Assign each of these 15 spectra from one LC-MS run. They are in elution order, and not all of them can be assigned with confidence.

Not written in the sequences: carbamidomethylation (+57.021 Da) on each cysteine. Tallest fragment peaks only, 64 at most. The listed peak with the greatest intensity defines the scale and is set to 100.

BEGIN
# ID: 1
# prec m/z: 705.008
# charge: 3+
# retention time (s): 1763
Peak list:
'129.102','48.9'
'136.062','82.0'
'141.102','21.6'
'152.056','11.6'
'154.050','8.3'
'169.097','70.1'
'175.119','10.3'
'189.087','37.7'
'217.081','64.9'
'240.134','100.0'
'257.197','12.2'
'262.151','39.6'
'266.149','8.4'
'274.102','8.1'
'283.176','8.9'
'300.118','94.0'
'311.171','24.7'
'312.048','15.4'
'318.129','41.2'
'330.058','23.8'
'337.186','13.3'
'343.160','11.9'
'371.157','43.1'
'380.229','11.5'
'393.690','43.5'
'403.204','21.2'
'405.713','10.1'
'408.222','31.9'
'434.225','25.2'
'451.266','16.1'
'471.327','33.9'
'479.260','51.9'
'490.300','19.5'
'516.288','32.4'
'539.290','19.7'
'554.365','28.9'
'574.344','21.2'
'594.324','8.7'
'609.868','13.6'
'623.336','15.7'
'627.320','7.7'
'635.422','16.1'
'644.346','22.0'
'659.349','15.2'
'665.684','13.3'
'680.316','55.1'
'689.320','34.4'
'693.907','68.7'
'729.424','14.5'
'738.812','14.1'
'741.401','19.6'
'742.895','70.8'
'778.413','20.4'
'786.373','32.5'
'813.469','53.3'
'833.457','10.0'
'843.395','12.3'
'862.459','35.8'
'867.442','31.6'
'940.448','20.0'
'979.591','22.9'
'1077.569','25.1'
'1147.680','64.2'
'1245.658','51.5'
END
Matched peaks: 175.119 (y(1) +R) | 262.151 (y(2) +S) | 1077.569 (y(10)) | 539.290 (y(10)^2+) | 786.373 (y(14)^2+) | 189.087 (b(2) +TS) | 405.713 (b(8)-98^2+)
Top hit: TSKQPAQS[Phospho]QNLSPLSGFSR
Reliability: very low
Runners-up: TSKQPAQSQNLS[Phospho]PLSGFSR (very low); APAYIRECARLHY[Phospho]LGSR (very low)

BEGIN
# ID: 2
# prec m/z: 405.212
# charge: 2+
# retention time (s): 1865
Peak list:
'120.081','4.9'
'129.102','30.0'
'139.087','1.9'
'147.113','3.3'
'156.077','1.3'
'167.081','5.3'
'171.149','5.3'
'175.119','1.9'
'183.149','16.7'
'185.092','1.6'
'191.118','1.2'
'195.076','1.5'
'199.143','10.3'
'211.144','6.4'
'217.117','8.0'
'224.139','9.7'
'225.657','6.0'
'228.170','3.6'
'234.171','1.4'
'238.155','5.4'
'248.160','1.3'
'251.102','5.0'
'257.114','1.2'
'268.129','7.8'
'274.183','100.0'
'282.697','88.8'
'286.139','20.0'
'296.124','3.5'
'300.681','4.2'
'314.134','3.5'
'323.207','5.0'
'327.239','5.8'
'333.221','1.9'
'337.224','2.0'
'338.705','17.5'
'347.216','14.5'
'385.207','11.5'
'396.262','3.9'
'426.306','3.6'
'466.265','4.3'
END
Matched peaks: 217.117 (y(2) +PT) | 228.170 (b(2) +KV) | 327.239 (b(3) +V) | 426.306 (b(4) +V) | 286.139 (y(3)-98) | 385.207 (y(4)-98) | 211.144 (b(2)-17)
Top hit: KVVVS[Phospho]PT
Reliability: low
Runners-up: none in contention

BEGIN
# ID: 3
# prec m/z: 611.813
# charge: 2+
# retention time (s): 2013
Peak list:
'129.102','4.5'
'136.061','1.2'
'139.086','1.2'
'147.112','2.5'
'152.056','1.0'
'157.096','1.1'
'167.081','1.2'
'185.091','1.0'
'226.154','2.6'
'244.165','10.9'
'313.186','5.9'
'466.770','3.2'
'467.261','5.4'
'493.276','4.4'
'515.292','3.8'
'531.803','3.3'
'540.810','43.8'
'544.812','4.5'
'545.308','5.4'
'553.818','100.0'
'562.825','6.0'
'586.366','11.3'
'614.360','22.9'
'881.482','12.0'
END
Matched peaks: 147.112 (y(1) +K) | 244.165 (y(2) +P) | 515.292 (b(5)) | 614.360 (b(6) +V) | 129.102 (y(1)-18) | 226.154 (y(2)-18) | 313.186 (y(3)-98) | 881.482 (b(9)-98) | 586.366 (a(6)) | 562.825 (p-98^2+)
Top hit: RSGLTVPTS[Phospho]PK
Reliability: fairly high
Runners-up: RSGLTVPT[Phospho]SPK (very low)
Same sequence; the site is what is uncertain.

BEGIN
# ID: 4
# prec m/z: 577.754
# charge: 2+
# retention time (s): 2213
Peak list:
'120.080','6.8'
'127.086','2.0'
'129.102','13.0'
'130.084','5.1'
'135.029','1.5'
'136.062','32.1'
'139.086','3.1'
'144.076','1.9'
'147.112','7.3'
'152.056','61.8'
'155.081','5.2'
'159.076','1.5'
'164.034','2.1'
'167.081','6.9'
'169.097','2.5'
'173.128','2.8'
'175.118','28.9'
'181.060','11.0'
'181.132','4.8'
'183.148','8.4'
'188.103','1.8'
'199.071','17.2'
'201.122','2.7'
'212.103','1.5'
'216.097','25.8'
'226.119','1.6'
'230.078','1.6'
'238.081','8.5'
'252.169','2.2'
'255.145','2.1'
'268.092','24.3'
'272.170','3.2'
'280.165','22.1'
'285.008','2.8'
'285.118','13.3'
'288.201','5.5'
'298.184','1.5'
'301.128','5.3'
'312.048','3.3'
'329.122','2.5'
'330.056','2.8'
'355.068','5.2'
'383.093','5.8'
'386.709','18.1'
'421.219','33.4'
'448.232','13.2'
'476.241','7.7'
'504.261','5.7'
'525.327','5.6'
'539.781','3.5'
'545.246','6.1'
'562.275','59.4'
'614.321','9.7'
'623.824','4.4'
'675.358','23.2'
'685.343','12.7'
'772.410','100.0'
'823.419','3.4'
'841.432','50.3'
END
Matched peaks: 175.118 (y(1) +R) | 288.201 (y(2) +I) | 448.232 (y(3) +C) | 562.275 (y(4) +N) | 675.358 (y(5) +I) | 772.410 (y(6) +P) | 386.709 (y(6)^2+) | 216.097 (b(2) +SQ) | 383.093 (b(3) +S[Phospho]) | 545.246 (y(4)-17) | 841.432 (y(7)-98) | 421.219 (y(7)-98^2+) | 199.071 (b(2)-17) | 285.118 (b(3)-98) | 188.103 (a(2))
Top hit: SQS[Phospho]PINCIR
Reliability: high
Runners-up: none in contention

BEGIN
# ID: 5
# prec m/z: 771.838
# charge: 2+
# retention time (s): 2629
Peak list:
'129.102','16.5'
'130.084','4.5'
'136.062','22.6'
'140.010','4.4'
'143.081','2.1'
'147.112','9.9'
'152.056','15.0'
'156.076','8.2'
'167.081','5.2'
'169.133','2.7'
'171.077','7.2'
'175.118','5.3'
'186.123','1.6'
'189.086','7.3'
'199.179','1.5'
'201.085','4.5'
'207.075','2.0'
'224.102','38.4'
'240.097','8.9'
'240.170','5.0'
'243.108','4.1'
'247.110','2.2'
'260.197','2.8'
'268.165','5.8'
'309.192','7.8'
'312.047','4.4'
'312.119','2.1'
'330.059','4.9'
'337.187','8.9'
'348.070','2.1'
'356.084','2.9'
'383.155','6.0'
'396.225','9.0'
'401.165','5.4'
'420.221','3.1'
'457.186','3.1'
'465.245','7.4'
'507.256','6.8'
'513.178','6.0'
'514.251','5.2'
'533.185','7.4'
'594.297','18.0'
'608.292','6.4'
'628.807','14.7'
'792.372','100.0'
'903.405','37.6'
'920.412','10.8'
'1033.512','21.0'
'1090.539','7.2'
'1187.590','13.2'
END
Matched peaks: 147.112 (y(1) +K) | 260.197 (y(2) +I) | 608.292 (y(5) +CGM) | 792.372 (y(7) +PS) | 1033.512 (y(9) +IQ) | 1090.539 (y(10) +G) | 1187.590 (y(11) +P) | 594.297 (y(11)^2+) | 189.086 (b(2) +TS) | 356.084 (b(3) +S[Phospho]) | 129.102 (y(1)-18) | 130.084 (y(1)-17) | 903.405 (y(8)-17) | 628.807 (y(12)-98^2+) | 171.077 (b(2)-18) | 268.165 (internal-PGI) | 396.225 (internal-PGIQ) | 533.185 (internal-PSCGM)
Top hit: TSS[Phospho]PGIQPSCGMIK
Reliability: high
Runners-up: none in contention

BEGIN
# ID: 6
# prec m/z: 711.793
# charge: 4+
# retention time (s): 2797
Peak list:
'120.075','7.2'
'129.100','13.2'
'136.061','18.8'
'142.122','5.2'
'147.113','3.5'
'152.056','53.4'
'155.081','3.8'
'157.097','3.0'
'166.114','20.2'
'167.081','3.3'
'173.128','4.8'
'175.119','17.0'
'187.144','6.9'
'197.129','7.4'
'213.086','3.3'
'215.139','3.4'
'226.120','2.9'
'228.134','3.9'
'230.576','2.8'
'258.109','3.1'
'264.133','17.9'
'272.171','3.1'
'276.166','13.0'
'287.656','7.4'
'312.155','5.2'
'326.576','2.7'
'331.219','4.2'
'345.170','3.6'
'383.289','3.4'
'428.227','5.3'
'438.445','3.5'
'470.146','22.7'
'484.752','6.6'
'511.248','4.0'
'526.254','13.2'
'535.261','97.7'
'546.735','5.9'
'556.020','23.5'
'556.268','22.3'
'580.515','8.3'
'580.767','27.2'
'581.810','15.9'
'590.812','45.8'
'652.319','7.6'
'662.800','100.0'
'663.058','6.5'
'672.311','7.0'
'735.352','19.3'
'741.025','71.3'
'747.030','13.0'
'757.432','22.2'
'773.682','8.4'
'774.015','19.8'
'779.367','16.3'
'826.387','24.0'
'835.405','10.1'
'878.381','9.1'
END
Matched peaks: 175.119 (y(1) +R) | 331.219 (y(2) +R) | 166.114 (y(2)^2+) | 287.656 (y(4)^2+ +QD) | 345.170 (y(5)^2+ +D) | 535.261 (y(8)^2+ +PPW) | 215.139 (b(2) +LT) | 672.311 (y(5)-17) | 526.254 (y(8)-18^2+) | 197.129 (b(2)-18) | 312.155 (b(3)-18) | 187.144 (a(2))
Top hit: LTDPHRAPS[Phospho]DTGS[Phospho]LS[Phospho]PPWDQDRR
Reliability: very low
Runners-up: LT[Phospho]DPHRAPS[Phospho]DTGSLS[Phospho]PPWDQDRR (very low); LT[Phospho]DPHRAPSDTGS[Phospho]LS[Phospho]PPWDQDRR (very low); LTDPHRAPS[Phospho]DT[Phospho]GSLS[Phospho]PPWDQDRR (very low)
Same sequence; the site is what is uncertain.

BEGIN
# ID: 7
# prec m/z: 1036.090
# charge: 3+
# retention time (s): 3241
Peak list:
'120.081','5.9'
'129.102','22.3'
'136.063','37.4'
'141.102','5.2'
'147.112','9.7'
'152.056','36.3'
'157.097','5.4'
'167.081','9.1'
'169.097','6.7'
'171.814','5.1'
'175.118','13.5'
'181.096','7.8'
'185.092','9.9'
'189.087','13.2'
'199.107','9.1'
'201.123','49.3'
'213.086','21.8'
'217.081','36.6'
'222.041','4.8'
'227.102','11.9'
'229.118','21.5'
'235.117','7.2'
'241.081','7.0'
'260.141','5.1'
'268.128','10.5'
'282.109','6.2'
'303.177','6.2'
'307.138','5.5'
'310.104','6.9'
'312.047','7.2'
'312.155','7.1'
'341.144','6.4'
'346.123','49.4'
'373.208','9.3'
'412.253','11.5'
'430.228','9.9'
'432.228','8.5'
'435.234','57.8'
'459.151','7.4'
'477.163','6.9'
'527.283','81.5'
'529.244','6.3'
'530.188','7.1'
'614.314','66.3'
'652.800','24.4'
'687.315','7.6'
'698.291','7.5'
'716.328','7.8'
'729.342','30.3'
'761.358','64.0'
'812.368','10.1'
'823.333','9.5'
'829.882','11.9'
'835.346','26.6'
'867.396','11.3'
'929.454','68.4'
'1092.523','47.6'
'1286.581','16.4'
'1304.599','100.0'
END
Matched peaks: 147.112 (y(1) +K) | 373.208 (y(3) +PE) | 430.228 (y(4) +G) | 527.283 (y(5) +P) | 614.314 (y(6) +S) | 729.342 (y(7) +D) | 929.454 (y(9) +SL) | 1092.523 (y(10) +Y) | 1304.599 (y(12) +PD) | 652.800 (y(12)^2+) | 835.346 (y(15)^2+ +PTS[Phospho]) | 217.081 (b(2) +SE) | 346.123 (b(3) +E) | 477.163 (b(4) +M) | 129.102 (y(1)-18) | 1286.581 (y(12)-18) | 687.315 (y(13)-98^2+) | 829.882 (y(16)-98^2+) | 459.151 (b(4)-18) | 530.188 (b(5)-18) | 189.087 (a(2)) | 157.097 (internal-SP-28) | 167.081 (internal-SP-18) | 181.096 (internal-PT-18) | 185.092 (internal-SP) | 199.107 (internal-PT) | 201.123 (internal-SL) | 213.086 (internal-PD) | 227.102 (internal-PE) | 229.118 (internal-LD)
Top hit: SEEMADTLEEGSASPTS[Phospho]PDYSLDSPGPEK
Reliability: fairly high
Runners-up: none in contention

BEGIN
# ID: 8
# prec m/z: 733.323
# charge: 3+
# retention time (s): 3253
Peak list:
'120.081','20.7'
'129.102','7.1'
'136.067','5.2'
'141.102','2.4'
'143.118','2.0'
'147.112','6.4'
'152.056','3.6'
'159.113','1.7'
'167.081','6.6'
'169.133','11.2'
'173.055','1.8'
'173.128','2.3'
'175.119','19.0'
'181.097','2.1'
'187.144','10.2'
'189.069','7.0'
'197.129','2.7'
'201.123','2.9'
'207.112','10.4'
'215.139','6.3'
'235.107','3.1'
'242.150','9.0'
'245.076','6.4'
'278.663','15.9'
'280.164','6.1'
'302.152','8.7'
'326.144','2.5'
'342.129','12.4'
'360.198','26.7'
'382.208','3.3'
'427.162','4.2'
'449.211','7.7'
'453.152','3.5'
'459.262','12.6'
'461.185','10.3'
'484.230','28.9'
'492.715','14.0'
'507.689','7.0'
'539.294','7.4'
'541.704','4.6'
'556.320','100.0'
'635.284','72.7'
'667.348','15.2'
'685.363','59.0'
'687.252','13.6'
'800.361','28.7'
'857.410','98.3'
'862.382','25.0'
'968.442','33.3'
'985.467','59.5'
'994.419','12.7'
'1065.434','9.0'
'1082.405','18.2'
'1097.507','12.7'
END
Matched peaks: 175.119 (y(1) +R) | 360.198 (y(3) +GQ) | 459.262 (y(4) +V) | 556.320 (y(5) +P) | 278.663 (y(5)^2+) | 685.363 (y(6) +E) | 857.410 (y(8) +GD) | 985.467 (y(9) +Q) | 235.107 (b(2) +SF) | 539.294 (y(5)-17) | 667.348 (y(6)-18) | 968.442 (y(9)-17) | 484.230 (y(9)-18^2+) | 687.252 (b(6)-98) | 1082.405 (b(9)-18) | 541.704 (b(9)-18^2+) | 207.112 (a(2)) | 169.133 (internal-PV-28) | 173.055 (internal-GD) | 187.144 (internal-LT-28) | 197.129 (internal-PV) | 215.139 (internal-LT) | 242.150 (internal-IQ) | 245.076 (internal-DE) | 342.129 (internal-DEP) | 382.208 (internal-PVGQ) | 120.081 (immonium F)
Top hit: SFS[Phospho]MHDLTTIQGDEPVGQR
Reliability: medium
Runners-up: S[Phospho]FSMHDLTTIQGDEPVGQR (very low); SFSMHDLT[Phospho]TIQGDEPVGQR (very low)
Same sequence; the site is what is uncertain.

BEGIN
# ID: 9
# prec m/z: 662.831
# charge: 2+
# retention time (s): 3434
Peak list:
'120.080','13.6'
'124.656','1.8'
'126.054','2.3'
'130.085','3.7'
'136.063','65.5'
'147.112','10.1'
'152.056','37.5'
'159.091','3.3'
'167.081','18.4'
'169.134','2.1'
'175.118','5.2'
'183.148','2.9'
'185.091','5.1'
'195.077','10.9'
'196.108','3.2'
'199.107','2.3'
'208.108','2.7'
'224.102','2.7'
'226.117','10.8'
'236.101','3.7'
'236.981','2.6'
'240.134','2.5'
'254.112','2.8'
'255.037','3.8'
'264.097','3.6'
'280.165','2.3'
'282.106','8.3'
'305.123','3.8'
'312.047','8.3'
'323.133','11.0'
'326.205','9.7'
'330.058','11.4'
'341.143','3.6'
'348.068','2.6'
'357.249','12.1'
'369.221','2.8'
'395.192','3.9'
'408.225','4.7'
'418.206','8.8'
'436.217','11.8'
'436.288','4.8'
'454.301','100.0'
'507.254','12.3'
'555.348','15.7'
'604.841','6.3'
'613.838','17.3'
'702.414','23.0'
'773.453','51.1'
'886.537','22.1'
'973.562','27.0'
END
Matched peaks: 147.112 (y(1) +K) | 357.249 (y(3) +PI) | 454.301 (y(4) +P) | 555.348 (y(5) +T) | 702.414 (y(6) +F) | 773.453 (y(7) +A) | 886.537 (y(8) +L) | 973.562 (y(9) +S) | 255.037 (b(2) +SS[Phospho]) | 130.085 (y(1)-17) | 436.288 (y(4)-18) | 254.112 (b(3)-98) | 341.143 (b(4)-98) | 613.838 (p-98^2+) | 167.081 (internal-PS-18) | 185.091 (internal-PS) | 199.107 (internal-TP) | 120.080 (immonium F)
Top hit: SS[Phospho]PSLAFTPPIK
Reliability: medium
Runners-up: S[Phospho]SPSLAFTPPIK (very low)
Same sequence; the site is what is uncertain.

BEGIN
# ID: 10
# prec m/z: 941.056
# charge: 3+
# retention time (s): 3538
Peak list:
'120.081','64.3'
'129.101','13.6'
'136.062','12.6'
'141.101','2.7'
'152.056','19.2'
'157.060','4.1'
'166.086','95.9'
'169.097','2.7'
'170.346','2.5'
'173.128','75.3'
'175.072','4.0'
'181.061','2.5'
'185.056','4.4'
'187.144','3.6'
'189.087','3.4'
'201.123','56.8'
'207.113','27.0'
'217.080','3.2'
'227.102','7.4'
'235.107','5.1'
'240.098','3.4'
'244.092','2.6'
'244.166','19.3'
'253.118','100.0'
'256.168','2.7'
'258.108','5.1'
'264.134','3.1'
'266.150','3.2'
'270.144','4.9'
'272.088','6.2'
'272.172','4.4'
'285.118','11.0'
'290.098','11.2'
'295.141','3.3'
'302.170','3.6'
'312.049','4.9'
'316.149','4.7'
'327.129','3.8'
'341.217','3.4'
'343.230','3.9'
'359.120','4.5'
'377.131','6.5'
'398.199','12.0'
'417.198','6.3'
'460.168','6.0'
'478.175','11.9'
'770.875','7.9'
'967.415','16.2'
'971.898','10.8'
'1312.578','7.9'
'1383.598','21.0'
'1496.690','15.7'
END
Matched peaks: 166.086 (y(1) +F) | 253.118 (y(2) +S) | 201.123 (b(2) +SL) | 302.170 (b(3) +T) | 417.198 (b(4) +D) | 1383.598 (b(13)) | 1496.690 (b(14) +I) | 235.107 (y(2)-18) | 173.128 (a(2)) | 157.060 (internal-SS-18) | 175.072 (internal-SS) | 189.087 (internal-TD-28) | 217.080 (internal-TD) | 240.098 (internal-QE-18) | 258.108 (internal-QE) | 272.088 (internal-SSD-18) | 290.098 (internal-SSD) | 316.149 (internal-ISD) | 120.081 (immonium F)
Top hit: SLTDPSQESHTEAISDAETS[Phospho]SSDISF
Reliability: very low
Runners-up: SLTDPSQESHTEAISDAETSS[Phospho]SDISF (very low); SLTDPSQESHTEAISDAETSSS[Phospho]DISF (very low); SLTDPSQESHTEAISDAET[Phospho]SSSDISF (very low)
Same sequence; the site is what is uncertain.

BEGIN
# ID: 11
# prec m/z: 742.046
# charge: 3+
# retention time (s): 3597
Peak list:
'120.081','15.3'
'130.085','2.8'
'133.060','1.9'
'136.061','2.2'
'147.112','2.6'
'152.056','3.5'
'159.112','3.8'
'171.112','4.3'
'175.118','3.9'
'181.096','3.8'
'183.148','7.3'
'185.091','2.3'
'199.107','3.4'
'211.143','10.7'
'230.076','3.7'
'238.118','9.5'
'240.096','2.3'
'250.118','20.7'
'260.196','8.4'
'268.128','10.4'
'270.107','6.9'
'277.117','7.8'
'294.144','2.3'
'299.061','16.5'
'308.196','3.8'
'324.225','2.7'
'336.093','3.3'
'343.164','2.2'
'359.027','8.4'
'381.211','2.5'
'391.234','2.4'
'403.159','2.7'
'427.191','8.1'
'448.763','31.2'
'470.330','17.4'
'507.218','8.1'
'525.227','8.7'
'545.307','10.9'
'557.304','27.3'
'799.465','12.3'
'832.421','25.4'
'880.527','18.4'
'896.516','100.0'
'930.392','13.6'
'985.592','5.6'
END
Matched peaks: 147.112 (y(1) +K) | 260.196 (y(2) +L) | 470.330 (y(4) +PI) | 799.465 (y(7) +SQN) | 896.516 (y(8) +P) | 448.763 (y(8)^2+) | 930.392 (b(9)) | 130.085 (y(1)-17) | 391.234 (y(7)-18^2+) | 270.107 (b(3)-18) | 525.227 (b(6)-98) | 832.421 (b(9)-98) | 171.112 (internal-PT-28) | 181.096 (internal-PT-18) | 183.148 (internal-PL-28) | 185.091 (internal-PS) | 199.107 (internal-PT) | 211.143 (internal-PL) | 308.196 (internal-PPL) | 324.225 (internal-PIL) | 336.093 (internal-PGT[Phospho]) | 427.191 (internal-PSQN)
Top hit: ASEPGT[Phospho]PPLPTSLPSQNPILK
Reliability: medium
Runners-up: AS[Phospho]EPGTPPLPTSLPSQNPILK (very low)
Same sequence; the site is what is uncertain.

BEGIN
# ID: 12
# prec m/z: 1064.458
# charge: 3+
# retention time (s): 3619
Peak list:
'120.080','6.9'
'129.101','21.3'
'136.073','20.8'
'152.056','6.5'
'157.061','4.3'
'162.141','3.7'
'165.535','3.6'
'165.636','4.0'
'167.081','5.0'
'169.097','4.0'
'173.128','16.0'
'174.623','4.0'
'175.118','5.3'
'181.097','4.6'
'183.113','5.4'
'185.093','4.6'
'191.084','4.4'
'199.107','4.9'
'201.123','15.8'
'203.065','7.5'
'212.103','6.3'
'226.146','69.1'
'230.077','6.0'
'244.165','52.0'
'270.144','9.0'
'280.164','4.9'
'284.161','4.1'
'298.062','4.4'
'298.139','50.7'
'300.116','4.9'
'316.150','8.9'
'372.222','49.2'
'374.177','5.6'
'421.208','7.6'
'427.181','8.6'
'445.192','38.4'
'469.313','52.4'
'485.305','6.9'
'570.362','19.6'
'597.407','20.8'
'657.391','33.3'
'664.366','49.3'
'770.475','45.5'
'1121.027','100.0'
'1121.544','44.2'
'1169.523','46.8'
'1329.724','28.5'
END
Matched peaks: 244.165 (y(2) +PK) | 469.313 (y(4) +PK) | 570.362 (y(5) +T) | 657.391 (y(6) +S) | 770.475 (y(7) +L) | 1329.724 (y(12)) | 203.065 (b(2) +DS) | 316.150 (b(3) +L) | 445.192 (b(4) +E) | 129.101 (y(1)-18) | 1121.027 (y(21)-98^2+) | 298.139 (b(3)-18) | 427.181 (b(4)-18) | 167.081 (internal-PS-18) | 173.128 (internal-SL-28) | 181.097 (internal-TP-18) | 183.113 (internal-SL-18) | 185.093 (internal-PS) | 199.107 (internal-TP) | 201.123 (internal-SL) | 212.103 (internal-NP) | 300.116 (internal-PSD)
Top hit: DSLEMYNPSDS[Phospho]GPEMEETESILSTPKPK
Reliability: low
Runners-up: DSLEMYNPS[Phospho]DSGPEMEETESILSTPKPK (very low); DSLEMY[Phospho]NPSDSGPEMEETESILSTPKPK (very low)
Same sequence; the site is what is uncertain.

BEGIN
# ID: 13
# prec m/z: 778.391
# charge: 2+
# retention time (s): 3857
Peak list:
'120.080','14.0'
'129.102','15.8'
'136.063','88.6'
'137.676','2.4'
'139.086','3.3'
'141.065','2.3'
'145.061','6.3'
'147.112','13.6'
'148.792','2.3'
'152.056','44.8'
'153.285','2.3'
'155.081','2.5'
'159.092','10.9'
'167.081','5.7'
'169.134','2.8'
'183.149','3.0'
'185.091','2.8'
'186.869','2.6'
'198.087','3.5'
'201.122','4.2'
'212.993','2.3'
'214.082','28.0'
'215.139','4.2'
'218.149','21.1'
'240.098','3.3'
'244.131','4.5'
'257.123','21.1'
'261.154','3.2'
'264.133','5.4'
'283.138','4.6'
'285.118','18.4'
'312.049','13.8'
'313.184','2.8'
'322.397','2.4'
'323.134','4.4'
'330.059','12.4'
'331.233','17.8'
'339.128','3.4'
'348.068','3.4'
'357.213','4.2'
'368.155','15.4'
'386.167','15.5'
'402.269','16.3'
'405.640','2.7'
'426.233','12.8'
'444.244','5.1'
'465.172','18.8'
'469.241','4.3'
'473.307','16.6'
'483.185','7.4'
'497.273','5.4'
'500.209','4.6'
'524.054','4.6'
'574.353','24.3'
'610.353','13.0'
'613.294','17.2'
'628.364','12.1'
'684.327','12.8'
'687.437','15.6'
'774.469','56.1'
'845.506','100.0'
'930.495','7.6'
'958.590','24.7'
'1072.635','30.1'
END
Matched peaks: 147.112 (y(1) +K) | 218.149 (y(2) +A) | 331.233 (y(3) +L) | 402.269 (y(4) +A) | 473.307 (y(5) +A) | 574.353 (y(6) +T) | 687.437 (y(7) +L) | 774.469 (y(8) +S) | 845.506 (y(9) +A) | 958.590 (y(10) +L) | 1072.635 (y(11) +N) | 145.061 (b(2) +SG) | 129.102 (y(1)-18) | 201.122 (y(2)-17) | 214.082 (b(3)-98) | 285.118 (b(4)-98) | 386.167 (b(5)-98) | 500.209 (b(6)-98) | 613.294 (b(7)-98) | 684.327 (b(8)-98) | 215.139 (internal-LT) | 244.131 (internal-TAA) | 357.213 (internal-LTAA)
Top hit: SGS[Phospho]ATNLASLTAALAK
Reliability: fairly high
Runners-up: SGSAT[Phospho]NLASLTAALAK (very low)
Same sequence; the site is what is uncertain.

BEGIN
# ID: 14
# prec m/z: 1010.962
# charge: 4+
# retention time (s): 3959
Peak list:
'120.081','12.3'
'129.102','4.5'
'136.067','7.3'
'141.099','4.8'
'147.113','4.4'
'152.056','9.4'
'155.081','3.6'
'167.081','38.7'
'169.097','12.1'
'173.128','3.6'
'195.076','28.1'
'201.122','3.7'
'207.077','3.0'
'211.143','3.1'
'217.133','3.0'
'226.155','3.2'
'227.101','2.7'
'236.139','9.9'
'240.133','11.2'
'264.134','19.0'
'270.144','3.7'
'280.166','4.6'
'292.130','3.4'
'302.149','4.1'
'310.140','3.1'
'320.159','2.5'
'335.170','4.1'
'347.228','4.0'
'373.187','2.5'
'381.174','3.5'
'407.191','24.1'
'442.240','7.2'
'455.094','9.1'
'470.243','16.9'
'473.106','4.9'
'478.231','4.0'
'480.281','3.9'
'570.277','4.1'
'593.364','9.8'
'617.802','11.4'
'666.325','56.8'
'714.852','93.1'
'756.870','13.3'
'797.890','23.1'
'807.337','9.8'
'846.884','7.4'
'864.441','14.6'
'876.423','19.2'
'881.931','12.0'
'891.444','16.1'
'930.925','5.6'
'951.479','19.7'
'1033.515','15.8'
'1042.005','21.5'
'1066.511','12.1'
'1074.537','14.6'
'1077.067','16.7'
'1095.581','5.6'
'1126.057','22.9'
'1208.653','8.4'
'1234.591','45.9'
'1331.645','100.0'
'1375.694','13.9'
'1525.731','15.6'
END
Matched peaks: 147.113 (y(1) +K) | 347.228 (y(3) +SL) | 864.441 (y(8)) | 951.479 (y(9) +S) | 1066.511 (y(10) +D) | 1234.591 (y(12) +PA) | 617.802 (y(12)^2+) | 1331.645 (y(13) +P) | 666.325 (y(13)^2+) | 714.852 (y(14)^2+ +P) | 846.884 (y(16)^2+ +PS[Phospho]) | 930.925 (y(18)^2+ +PA) | 201.122 (b(2) +SL) | 129.102 (y(1)-18) | 797.890 (y(16)-98^2+) | 881.931 (y(18)-98^2+) | 270.144 (b(3)-98) | 480.281 (b(5)-98) | 593.364 (b(6)-98) | 1375.694 (b(13)-98) | 891.444 (b(17)-98^2+) | 1042.005 (b(20)-98^2+) | 1126.057 (b(22)-98^2+) | 173.128 (a(2)) | 155.081 (internal-PG) | 169.097 (internal-PA) | 211.143 (internal-PI) | 292.130 (internal-GFS) | 302.149 (internal-PGF) | 310.140 (internal-PPD) | 373.187 (internal-GFPA) | 381.174 (internal-PPAD) | 407.191 (internal-PPPD) | 478.231 (internal-PPPAD) | 120.081 (immonium F)
Top hit: SLS[Phospho]PILPGRHS[Phospho]PAPPPDPGFPAPS[Phospho]PPPADSPSEGFSLK
Reliability: medium
Runners-up: none in contention

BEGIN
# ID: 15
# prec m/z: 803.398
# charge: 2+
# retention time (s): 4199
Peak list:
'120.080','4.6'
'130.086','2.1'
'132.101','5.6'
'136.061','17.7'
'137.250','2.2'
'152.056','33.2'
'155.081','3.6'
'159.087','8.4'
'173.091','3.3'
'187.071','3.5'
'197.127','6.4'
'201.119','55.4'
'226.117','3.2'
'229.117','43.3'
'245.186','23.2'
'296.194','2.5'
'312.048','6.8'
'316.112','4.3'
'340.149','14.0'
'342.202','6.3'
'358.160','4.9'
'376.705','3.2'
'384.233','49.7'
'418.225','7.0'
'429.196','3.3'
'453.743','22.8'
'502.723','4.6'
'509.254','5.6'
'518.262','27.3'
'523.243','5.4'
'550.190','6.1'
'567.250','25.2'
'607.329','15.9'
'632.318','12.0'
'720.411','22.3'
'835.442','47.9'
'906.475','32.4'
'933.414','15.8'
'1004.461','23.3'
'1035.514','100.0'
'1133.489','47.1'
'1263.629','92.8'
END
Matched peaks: 132.101 (y(1) +L) | 245.186 (y(2) +L) | 384.233 (b(4)) | 933.414 (b(9)) | 1004.461 (b(10) +A) | 502.723 (b(10)^2+) | 1133.489 (b(11) +E) | 567.250 (b(11)^2+) | 342.202 (y(3)-18) | 607.329 (b(7)-98) | 720.411 (b(8)-98) | 835.442 (b(9)-98) | 418.225 (b(9)-98^2+) | 906.475 (b(10)-98) | 453.743 (b(10)-98^2+) | 1035.514 (b(11)-98) | 518.262 (b(11)-98^2+) | 1263.629 (b(13)-98) | 632.318 (b(13)-98^2+) | 155.081 (internal-PG) | 187.071 (internal-DA) | 229.117 (internal-LD) | 316.112 (internal-DAE) | 340.149 (internal-EID-18) | 358.160 (internal-EID) | 429.196 (internal-LDAE) | 550.190 (internal-PGS[Phospho]LD)
Top hit: GGLRPGS[Phospho]LDAEIDLL
Reliability: high
Runners-up: none in contention

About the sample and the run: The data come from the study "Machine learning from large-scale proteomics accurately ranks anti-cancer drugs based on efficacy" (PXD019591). The sample was prepared from Homo sapiens. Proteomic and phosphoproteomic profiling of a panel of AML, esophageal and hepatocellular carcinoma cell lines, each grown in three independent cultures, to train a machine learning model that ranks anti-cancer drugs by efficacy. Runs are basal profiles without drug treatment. The sample: material: cancer cell line. Proteolytic enzyme: trypsin. The experiment used Q Exactive Plus as its mass spectrometer.